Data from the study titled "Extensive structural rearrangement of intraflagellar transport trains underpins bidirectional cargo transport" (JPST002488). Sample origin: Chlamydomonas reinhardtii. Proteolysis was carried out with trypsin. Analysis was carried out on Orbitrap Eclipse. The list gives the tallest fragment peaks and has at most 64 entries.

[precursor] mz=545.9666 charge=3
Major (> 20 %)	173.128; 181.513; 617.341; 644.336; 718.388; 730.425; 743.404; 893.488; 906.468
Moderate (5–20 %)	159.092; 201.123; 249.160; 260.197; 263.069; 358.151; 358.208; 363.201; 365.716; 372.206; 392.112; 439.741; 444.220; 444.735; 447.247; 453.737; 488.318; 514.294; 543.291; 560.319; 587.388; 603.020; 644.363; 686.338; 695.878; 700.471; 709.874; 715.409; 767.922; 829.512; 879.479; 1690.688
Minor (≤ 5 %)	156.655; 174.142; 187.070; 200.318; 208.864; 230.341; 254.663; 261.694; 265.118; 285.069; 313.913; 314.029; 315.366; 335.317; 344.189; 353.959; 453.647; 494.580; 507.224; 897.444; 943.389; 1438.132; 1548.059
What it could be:
- TVGRTEVYIGNWLK: 99%
Mods: none
Molecular formula: C75H118N20O21
Theoretical neutral mass: 1634.8780 Da
Explained intensity: 67%
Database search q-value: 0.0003
Source protein: NADP-dependent oxidoreductase domain-containing protein (CHLRE_17g699900v5, A0A2K3CNV0)
Measured neutral mass: 1634.878 Da
Order not fixed by the main ion series: G3-E6, N11-W12, L13-K14
Ion assignments: 260.20 y_2; 560.32 y_4; 617.34 y_5; 730.43 y_6; 365.72 y_6^2; 893.49 y_7; 447.25 y_7^2; 718.39 y_12^2; 767.92 y_13^2; 201.12 b_2; 644.34 b_6; 743.40 b_7; 372.21 b_7^2; 906.47 b_8; 453.74 b_8^2; 543.29 y_4-NH3; 709.87 y_12-NH3^2; 363.20 b_7-H2O^2; 444.74 b_8-H2O^2; 173.13 a_2; 715.41 a_7; 358.15 GNW internal; 444.22 GRTE internal; 159.09 imm W